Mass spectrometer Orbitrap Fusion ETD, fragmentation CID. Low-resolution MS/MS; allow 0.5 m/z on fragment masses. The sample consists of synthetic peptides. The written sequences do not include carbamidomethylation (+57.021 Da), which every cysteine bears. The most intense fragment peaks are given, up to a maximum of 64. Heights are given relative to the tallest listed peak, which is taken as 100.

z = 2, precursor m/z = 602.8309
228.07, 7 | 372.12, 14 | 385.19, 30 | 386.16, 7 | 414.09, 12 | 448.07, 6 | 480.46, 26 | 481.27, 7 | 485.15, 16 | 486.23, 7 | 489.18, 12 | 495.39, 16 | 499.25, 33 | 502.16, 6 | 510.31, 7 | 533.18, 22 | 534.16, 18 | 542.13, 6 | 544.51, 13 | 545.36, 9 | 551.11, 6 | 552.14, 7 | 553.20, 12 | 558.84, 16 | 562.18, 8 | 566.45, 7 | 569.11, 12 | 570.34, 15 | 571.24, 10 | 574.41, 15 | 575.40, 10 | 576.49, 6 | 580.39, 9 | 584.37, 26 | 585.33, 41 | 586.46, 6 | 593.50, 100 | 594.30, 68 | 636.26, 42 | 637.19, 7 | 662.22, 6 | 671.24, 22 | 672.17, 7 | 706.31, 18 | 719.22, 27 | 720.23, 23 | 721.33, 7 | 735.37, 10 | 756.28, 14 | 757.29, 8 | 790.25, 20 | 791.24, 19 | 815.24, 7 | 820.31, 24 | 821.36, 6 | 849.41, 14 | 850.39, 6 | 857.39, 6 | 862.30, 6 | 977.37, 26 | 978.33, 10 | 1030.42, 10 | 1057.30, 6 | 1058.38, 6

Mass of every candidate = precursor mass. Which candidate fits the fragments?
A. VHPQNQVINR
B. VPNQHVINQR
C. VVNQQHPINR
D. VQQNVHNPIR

D (VQQNVHNPIR). Ion types: b and y; matched: 5 for A, 4 for B, 6 for C and 13 for D.

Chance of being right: 0.99
Ion assignments: 228.07 (b_2), 385.19 (y_3), 386.16 (y_3 isotope), 489.18 (y_8++), 499.25 (y_4), 552.14 (b_5-NH3), 553.20 (y_9++), 569.11 (b_5), 593.50 (precursor-H2O++), 636.26 (y_5), 637.19 (y_5 isotope), 706.31 (b_6), 735.37 (y_6), 820.31 (b_7), 821.36 (b_7 isotope), 849.41 (y_7), 850.39 (y_7 isotope), 977.37 (y_8), 978.33 (y_8 isotope), 1030.42 (b_9)